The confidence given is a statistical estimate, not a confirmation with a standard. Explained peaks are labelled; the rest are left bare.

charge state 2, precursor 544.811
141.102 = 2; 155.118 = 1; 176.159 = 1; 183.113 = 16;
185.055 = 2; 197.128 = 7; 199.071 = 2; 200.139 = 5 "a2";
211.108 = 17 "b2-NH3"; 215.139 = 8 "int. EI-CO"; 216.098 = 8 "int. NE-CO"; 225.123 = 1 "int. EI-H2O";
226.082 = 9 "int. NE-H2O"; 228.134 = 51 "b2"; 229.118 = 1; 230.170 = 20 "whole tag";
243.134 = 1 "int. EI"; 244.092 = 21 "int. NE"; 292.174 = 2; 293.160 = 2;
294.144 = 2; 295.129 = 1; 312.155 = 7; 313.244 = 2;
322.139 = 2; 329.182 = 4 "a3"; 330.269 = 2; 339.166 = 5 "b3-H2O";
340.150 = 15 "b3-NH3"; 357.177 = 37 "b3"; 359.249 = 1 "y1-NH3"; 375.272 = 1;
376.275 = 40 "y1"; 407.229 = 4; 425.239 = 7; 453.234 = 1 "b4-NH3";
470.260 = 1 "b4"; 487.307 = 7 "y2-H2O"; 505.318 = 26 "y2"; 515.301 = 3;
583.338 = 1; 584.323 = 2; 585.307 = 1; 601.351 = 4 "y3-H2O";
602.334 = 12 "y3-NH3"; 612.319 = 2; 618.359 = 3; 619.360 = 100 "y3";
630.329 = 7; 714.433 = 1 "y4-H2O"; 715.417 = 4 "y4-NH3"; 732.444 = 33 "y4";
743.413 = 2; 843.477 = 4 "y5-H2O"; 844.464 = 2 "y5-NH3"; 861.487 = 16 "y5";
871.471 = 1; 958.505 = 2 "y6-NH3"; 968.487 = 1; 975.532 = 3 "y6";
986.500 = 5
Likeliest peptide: LNEINEK(tmt), probability 99%
Formula: C44[13C]4H82N11[15N]O16
Backbone bonds with an ion: 6 of 6
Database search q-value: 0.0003
Precursor neutral mass: 1087.607 Da
Residues whose order the peaks leave open: none

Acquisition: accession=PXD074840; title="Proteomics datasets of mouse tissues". Sample from Mus musculus. Digest: trypsin. MS instrument: Orbitrap Exploris 240 | fragmentation: HCD.